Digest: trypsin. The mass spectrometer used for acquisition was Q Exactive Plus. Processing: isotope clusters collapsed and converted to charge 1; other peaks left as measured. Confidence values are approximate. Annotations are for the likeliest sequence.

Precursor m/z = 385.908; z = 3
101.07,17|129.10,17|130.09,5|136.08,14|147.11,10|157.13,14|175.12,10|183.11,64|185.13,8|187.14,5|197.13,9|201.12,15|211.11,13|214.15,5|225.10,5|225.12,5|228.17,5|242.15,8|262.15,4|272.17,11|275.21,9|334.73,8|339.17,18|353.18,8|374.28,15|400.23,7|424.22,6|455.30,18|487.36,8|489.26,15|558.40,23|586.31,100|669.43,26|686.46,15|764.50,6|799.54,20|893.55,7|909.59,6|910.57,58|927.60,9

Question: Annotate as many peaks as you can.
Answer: 101.07 imm Q, 129.10 y1-H2O, 130.09 y1-NH3, 147.11 y1, 201.12 a2, 211.11 b2-H2O, 275.21 y2, 339.17 b3-H2O, 374.28 y3, 487.36 y4, 558.40 y5, 669.43 y6-NH3, 686.46 y6, 799.54 y7, 910.57 y8-NH3, 927.60 y8

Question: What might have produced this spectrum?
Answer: EVQLQAIVKK, probability 0.99

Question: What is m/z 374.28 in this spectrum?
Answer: m/z 374.28 is y3: the last 3 residues (VKK), charge 1+.

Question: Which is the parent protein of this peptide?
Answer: S phase cyclin A-associated protein in the endoplasmic reticulum (SCAPER, Q9BY12), residues 606 to 615.